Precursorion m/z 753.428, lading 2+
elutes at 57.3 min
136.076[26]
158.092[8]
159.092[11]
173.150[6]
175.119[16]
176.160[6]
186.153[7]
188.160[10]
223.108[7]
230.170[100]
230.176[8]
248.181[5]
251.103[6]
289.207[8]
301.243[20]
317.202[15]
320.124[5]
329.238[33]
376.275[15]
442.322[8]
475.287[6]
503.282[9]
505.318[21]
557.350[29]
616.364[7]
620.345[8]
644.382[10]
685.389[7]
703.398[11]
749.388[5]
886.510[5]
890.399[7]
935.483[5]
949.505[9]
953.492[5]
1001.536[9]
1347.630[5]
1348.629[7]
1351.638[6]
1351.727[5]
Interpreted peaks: 376.275 = y1; 505.318 = y2; 620.345 = y3; 749.388 = y4; 949.505 = y6; 329.238 = b1; 442.322 = b2; 557.350 = b3; 644.382 = b4; 886.510 = b6; 1001.536 = b7; 301.243 = a1; 230.170 = intact tag
Potential peptides:
1. [+229.1629]-VIDSLEDEK[+229.1629], 99%
Formula: C60[13C]8H114N12[15N]2O23
Intensity explained: 55%
Source protein: Synemin (Synm, Q70IV5)
Position in protein: 272-280
Observed mass: 1504.841 Da
Probable second peptide in the scan: [+229.1629]-SWLSYSYQSR (2+, m/z 753.38): 175.119 = y1; 503.282 = b2; 616.364 = b3; 703.398 = b4; 890.399 = y7; 953.492 = b6

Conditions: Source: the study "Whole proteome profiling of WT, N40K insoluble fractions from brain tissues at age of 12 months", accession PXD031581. Source organism: Mus musculus. The digestion used trypsin. Instrument: Q Exactive HF; fragmentation: HCD.